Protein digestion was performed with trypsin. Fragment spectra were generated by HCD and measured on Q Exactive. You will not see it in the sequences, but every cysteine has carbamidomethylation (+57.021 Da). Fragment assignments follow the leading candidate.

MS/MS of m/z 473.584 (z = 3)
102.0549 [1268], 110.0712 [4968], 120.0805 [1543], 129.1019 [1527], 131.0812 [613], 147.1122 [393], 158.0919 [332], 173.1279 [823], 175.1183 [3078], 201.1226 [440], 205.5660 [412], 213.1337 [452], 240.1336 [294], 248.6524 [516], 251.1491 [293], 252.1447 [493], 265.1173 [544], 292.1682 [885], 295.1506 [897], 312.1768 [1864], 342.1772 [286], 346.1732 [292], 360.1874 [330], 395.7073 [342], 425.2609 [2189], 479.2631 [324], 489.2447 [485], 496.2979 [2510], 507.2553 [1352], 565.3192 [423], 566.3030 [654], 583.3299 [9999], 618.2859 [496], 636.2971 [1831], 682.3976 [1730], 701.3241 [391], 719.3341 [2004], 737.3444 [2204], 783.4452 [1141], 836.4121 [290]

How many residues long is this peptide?
It contains 13 residues.

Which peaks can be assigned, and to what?
y1 +R = 175.1183, y2 +H = 312.1768, y3 +L = 425.2609, y3++ = 213.1337, y4 +A = 496.2979, y4++ = 248.6524, y5 +S = 583.3299, y5++ = 292.1682, y6 +V = 682.3976, y7 +T = 783.4452, b4 = 360.1874, b5 +F = 507.2553, b6 +Q(+0.98) = 636.2971, b7 +T = 737.3444, b8 +V = 836.4121, y1-NH3 = 158.0919, y2-NH3 = 295.1506, y5-H2O = 565.3192, y5-NH3 = 566.3030, b4-H2O = 342.1772, b5-H2O = 489.2447, b6-H2O = 618.2859, b7-H2O = 719.3341, a5 = 479.2631, TV-CO internal = 173.1279, TV internal = 201.1226, LH internal = 251.1491, Imm-H = 110.0712, Imm-F = 120.0805

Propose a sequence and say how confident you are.
1) KGSSFQ(+0.98)TVSALHR (99%)

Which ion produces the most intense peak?
m/z 583.3299 is due to y5, that is, the last 5 residues (SALHR), charge 1+.

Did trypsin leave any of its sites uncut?
missed=1; after K1.

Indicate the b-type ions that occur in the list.
b4, b5, b6, b7 and b8.